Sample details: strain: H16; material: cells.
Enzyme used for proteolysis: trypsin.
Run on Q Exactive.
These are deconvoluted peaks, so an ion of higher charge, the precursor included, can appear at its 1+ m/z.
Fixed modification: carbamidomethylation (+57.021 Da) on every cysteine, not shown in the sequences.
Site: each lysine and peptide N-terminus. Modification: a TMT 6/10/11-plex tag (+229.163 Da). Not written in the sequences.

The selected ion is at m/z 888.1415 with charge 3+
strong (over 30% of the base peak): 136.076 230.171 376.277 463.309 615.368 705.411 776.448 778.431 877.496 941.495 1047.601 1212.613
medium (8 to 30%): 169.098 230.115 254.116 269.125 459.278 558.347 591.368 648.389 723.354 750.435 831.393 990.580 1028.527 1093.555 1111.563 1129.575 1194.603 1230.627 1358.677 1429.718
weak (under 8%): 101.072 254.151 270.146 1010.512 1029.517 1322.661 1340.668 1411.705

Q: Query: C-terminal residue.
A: K = lysine.

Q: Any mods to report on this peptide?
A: The answer is no.

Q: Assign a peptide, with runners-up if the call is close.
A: {"GATVGYYSTTQASVGLTAGGQSK": "99%"}

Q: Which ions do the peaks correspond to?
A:
778.431 b6
705.411 y5
136.076 imm(Y)
941.495 b7
1047.601 y9
1212.613 b10-H2O
776.448 y6
615.368 b5
877.496 y7
230.171 whole tag
463.309 y2
376.277 y1
1028.527 b8
648.389 y4
1429.718 b12
558.347 b4
1111.563 b9-H2O
1129.575 b9
591.368 y3
750.435 a6
230.115 int TQ
1230.627 b10
459.278 b3
990.580 y8
1358.677 b11
1010.512 b8-H2O
1340.668 b11-H2O
101.072 imm(Q)
1411.705 b12-H2O

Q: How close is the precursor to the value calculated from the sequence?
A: Computed m/z 888.1411, giving +0.4 ppm error.

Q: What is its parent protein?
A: Ysc84 actin-binding domain-containing protein (H16_A0495, Q0KEC6), residues 97 to 119.

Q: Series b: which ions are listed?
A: b3, b4, b5, b6, b7, b8, b9, b10, b11 and b12.

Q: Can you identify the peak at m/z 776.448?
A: m/z: 776.448 | Ion: y6 | Description: the last 6 residues (AGGQSK), charge 1+